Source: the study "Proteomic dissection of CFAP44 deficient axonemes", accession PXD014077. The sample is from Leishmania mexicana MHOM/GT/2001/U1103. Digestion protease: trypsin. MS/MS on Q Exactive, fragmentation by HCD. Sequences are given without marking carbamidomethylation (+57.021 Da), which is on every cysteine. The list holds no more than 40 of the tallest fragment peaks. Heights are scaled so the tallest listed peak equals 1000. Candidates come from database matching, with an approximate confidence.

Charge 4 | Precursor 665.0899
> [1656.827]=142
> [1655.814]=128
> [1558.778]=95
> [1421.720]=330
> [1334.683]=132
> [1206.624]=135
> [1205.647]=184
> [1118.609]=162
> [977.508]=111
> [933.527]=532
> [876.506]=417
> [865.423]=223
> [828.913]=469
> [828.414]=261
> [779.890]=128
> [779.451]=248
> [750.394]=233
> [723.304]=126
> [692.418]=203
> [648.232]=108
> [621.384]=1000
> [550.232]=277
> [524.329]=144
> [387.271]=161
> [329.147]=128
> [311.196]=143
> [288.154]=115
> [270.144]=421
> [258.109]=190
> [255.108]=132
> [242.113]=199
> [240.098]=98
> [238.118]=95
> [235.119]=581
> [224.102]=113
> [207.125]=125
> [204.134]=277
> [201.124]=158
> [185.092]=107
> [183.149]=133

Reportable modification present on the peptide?
None.

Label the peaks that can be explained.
{"y3 +LVR": 387.271, "y4 +H": 524.329, "y5 +P": 621.384, "y5^2": 311.196, "y6 +A": 692.418, "y7 +S": 779.451, "y8 +P": 876.506, "y9 +G": 933.527, "y11 +GQ": 1118.609, "y12 +S": 1205.647, "y13 +E": 1334.683, "y14 +S": 1421.720, "y15 +H": 1558.778, "y15^2": 779.890, "y16 +P": 1655.814, "y16^2": 828.414, "b3 +SSL": 288.154, "b3-H2O": 270.144, "internal-SP": 185.092, "internal-SL": 201.124, "internal-PH-CO": 207.125, "internal-GPS-H2O": 224.102, "internal-PH": 235.119, "internal-GPS": 242.113, "y16^2+i": 828.913, "y16+i": 1656.827}

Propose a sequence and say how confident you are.
SSLSSTAASPLPHSESGQGPSAPHLVR [99%]

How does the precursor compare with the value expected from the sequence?
Compared with the calculated m/z (665.0874), the error amounts to +3.8 ppm.